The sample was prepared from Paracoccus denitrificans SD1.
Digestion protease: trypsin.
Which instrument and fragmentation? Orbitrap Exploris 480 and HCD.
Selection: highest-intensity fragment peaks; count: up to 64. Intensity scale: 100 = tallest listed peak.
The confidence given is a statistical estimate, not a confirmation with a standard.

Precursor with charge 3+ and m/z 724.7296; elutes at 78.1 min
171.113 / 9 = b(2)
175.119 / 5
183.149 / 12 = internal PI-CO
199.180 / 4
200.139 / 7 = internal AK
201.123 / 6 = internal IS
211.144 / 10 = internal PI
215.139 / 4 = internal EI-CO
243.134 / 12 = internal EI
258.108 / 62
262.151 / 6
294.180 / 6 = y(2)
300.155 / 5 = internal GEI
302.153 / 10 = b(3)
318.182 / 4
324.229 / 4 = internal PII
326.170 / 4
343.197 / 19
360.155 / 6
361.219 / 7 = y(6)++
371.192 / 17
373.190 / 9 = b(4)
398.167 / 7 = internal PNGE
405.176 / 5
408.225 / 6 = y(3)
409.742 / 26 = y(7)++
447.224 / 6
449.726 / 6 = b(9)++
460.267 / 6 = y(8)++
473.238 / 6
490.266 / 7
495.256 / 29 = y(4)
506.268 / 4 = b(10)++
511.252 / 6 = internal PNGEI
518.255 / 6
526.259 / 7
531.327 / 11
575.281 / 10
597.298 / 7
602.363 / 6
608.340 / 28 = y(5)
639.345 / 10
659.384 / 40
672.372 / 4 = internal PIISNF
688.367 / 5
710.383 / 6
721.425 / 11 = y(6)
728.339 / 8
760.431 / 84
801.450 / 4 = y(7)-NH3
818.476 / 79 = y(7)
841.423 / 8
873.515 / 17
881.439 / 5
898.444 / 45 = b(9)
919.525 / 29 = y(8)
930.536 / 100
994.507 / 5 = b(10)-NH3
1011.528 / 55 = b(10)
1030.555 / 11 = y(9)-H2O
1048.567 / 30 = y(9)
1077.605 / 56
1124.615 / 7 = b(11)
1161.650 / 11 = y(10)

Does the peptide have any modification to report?
No modification to report.

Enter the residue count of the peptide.
It contains 20 residues.

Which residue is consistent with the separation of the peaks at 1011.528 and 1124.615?
The distance between the peaks is 113.087, which fits the residue mass of leucine or isoleucine (L/I), 113.084.

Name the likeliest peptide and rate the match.
GLMAKPNGEIIETPIISNFK (near certain, 99%)

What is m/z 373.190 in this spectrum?
The annotation at m/z 373.190 is b(4), which stands for the first 4 residues (GLMA), charge 1+.

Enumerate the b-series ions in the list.
b2, b3, b4, b9, b10 and b11.

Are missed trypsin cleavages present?
Missed cleavages: none.

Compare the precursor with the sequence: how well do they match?
We calculate m/z 724.7293, so the error is +0.4 ppm.